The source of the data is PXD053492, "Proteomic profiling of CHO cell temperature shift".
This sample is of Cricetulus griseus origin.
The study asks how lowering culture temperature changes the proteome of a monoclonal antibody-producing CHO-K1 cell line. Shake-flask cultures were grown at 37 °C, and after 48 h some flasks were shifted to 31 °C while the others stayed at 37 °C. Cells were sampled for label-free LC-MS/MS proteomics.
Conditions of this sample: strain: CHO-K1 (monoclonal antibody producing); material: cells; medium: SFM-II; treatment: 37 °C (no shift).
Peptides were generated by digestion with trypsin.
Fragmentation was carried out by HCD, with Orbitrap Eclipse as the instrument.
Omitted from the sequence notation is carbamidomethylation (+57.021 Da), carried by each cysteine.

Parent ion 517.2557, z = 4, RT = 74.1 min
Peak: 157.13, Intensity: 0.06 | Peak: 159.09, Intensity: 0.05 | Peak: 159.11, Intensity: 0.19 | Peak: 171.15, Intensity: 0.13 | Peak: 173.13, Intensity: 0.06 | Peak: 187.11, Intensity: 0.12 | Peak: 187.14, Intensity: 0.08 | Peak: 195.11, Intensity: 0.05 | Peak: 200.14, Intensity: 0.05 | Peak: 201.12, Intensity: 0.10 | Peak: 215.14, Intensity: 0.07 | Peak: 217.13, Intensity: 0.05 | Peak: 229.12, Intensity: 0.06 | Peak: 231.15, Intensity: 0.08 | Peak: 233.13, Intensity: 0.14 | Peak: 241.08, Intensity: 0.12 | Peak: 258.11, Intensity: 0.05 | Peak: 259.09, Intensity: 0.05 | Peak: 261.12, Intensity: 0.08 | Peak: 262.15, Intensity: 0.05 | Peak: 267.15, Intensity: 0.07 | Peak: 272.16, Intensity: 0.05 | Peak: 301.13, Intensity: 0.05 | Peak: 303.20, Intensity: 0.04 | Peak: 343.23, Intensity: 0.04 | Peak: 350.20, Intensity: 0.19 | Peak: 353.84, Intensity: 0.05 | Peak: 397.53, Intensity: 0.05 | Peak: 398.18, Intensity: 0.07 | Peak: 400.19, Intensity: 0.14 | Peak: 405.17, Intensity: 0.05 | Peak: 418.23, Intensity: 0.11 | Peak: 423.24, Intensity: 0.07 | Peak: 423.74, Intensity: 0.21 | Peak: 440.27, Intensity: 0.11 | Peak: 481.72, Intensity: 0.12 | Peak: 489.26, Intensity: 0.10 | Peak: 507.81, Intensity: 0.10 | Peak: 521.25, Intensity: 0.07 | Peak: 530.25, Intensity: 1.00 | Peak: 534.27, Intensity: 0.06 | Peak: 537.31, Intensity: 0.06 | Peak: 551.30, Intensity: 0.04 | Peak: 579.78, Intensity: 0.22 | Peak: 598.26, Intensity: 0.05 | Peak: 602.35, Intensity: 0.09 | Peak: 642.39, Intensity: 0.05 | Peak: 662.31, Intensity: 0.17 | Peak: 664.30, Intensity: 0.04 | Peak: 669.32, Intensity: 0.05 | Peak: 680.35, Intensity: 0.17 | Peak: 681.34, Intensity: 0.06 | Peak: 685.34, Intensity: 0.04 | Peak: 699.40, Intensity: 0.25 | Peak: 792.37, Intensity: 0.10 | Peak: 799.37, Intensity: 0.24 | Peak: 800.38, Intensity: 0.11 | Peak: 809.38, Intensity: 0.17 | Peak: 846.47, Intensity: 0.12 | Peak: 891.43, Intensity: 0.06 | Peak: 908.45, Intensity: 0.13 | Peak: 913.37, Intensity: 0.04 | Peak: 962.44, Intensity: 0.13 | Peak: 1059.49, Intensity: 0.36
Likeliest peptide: KFFQEEVVPYHAEWEK
Conf.: almost certain, 99%
Calculated mass: 2064.9945 Da | Intensity explained: 57% | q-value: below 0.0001 | Protein: Long-chain specific acyl-CoA dehydrogenase, mitochondrial (Acadl, A0A061IJV6) | Organism: Cricetulus griseus | Measured neutral mass: 2064.994 Da | Residues whose order the peaks leave open: K1-F3, A12-K16
Ion assignments: 159.09 (imm. W); 201.12 (int. EV-CO); 229.12 (int. EV); 233.13 (int. PY-CO); 241.08 (int. EE-H2O); 258.11 (int. QE); 259.09 (int. EE); 261.12 (int. PY); 267.15 (b4-H2O 2+); 301.13 (int. YH); 353.84 (y8 3+); 398.18 (int. PYH); 400.19 (y6 2+); 423.24 (b3); 481.72 (y7 2+); 521.25 (y8-H2O 2+); 530.25 (y8 2+); 534.27 (b4-NH3); 551.30 (b4); 579.78 (y9 2+); 598.26 (int. PYHAE); 662.31 (y5); 680.35 (b5); 799.37 (y6); 809.38 (b6); 891.43 (b7-NH3); 908.45 (b7); 962.44 (y7); 1059.49 (y8)